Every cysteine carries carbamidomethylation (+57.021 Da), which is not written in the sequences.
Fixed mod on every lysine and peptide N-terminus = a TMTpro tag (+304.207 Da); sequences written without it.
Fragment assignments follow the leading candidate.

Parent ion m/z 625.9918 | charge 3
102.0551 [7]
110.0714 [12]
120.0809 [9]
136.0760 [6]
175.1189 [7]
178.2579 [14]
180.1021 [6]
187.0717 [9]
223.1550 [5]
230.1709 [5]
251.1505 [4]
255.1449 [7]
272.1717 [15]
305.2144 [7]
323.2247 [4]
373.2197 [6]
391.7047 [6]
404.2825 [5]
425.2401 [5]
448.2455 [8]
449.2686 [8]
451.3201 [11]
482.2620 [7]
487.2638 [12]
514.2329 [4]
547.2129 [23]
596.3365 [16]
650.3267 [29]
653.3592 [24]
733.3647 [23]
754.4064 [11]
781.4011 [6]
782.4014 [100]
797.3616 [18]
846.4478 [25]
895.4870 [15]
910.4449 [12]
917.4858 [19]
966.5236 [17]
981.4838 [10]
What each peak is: 175.1189 [y1 +R], 272.1717 [y2 +P], 373.2197 [y3 +T], 487.2638 [y4 +N], 650.3267 [y5 +Y], 797.3616 [y6 +M(ox)], 910.4449 [y7 +L], 981.4838 [y8 +A], 449.2686 [b2 +GS], 596.3365 [b3 +F], 653.3592 [b4 +G], 782.4014 [b5 +E], 895.4870 [b6 +L], 966.5236 [b7 +A], 255.1449 [y2-NH3], 733.3647 [y6-CH4SO], 846.4478 [y7-CH4SO], 917.4858 [y8-CH4SO], 754.4064 [a5], 187.0717 [int. GE], 102.0551 [imm E], 120.0809 [imm F], 136.0760 [imm Y], 305.2144 [intact tag]
Ranking:
* GSFGELALM(ox)YNTPR 99%
Modifications: oxidation on M9
Molecular formula: C77[13C]7H131N19[15N]2O25S
Error: +0.8 ppm
Explained intensity: 77%
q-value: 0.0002
Measured neutral mass: 1874.954 Da

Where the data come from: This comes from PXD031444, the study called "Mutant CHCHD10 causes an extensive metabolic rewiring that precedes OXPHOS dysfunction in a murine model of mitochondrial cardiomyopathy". Taxonomy: Mus musculus. Experimental condition: material: heart. Proteins were proteolysed with trypsin. The mass spectrometer used was Orbitrap Fusion Lumos, with HCD as the fragmentation method.